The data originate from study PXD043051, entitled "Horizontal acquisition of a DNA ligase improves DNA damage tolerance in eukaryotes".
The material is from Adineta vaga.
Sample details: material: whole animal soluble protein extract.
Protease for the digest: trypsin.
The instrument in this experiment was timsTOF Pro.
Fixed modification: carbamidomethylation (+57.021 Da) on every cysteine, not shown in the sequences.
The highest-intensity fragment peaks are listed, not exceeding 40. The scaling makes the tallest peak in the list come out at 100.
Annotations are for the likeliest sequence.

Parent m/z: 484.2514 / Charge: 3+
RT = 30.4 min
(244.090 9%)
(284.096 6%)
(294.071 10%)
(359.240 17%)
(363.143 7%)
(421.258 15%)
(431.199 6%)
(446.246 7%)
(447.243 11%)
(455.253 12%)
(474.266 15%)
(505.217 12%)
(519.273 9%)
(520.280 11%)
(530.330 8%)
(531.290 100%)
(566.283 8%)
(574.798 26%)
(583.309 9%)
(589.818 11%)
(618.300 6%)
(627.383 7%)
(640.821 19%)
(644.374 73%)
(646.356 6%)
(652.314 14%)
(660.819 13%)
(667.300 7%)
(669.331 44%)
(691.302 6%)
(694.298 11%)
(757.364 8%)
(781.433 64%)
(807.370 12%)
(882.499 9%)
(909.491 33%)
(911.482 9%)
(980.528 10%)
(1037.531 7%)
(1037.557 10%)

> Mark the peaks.
mz,ion
359.240,y3
446.246,y8-H2O 2+
455.253,y8 2+
474.266,y4
519.273,y10 2+
531.290,y5
574.798,y11-H2O 2+
640.821,y12 2+
644.374,y6
652.314,b7-H2O
660.819,y13-NH3 2+
669.331,y13 2+
781.433,y7
807.370,b8
909.491,y8
980.528,y9
1037.557,y10

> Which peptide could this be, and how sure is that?
1. IGNEGAQHLGDALR, 0.99

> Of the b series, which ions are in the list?
b8.

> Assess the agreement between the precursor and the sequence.
Expected m/z 484.2514; deviation 0.0 ppm.

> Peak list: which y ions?
y3, y4, y5, y6, y7, y8, y9, y10, y12 and y13.

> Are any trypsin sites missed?
It has none.